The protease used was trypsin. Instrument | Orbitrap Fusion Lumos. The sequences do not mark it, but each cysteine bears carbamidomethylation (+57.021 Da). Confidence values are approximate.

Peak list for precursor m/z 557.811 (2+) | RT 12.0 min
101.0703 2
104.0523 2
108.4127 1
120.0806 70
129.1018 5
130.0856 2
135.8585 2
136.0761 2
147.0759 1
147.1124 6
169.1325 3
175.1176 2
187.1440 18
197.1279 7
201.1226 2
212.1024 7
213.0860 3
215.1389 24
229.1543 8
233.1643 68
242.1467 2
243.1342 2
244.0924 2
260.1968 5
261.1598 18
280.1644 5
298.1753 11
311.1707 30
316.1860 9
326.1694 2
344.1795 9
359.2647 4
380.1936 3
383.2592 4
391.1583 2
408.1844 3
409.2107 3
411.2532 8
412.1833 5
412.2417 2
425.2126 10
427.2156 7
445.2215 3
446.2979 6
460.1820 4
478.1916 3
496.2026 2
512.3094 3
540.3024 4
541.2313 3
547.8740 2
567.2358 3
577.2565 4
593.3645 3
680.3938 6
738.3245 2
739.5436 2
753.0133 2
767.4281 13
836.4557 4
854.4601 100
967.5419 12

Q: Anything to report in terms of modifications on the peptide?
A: No, there is none to report.

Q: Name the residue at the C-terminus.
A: K (lysine).

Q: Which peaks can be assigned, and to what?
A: 120.0806 = F immonium; 129.1018 = y1-H2O; 130.0856 = y1-NH3; 147.1124 = y1; 201.1226 = internal-LS; 233.1643 = a2; 260.1968 = y2; 261.1598 = b2; 359.2647 = y3; 446.2979 = y4; 593.3645 = y5; 680.3938 = y6; 767.4281 = y7; 836.4557 = y8-H2O; 854.4601 = y8; 967.5419 = y9

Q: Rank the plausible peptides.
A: FLSSSFSVLK (firm)

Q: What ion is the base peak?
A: m/z 854.4601: y8, the last 8 residues (SSSFSVLK), charge 1+.

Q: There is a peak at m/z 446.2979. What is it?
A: m/z 446.2979 is labelled y4, which refers to the last 4 residues (SVLK), charge 1+.

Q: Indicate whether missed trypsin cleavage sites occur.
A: There are none.

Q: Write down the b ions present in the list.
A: b2.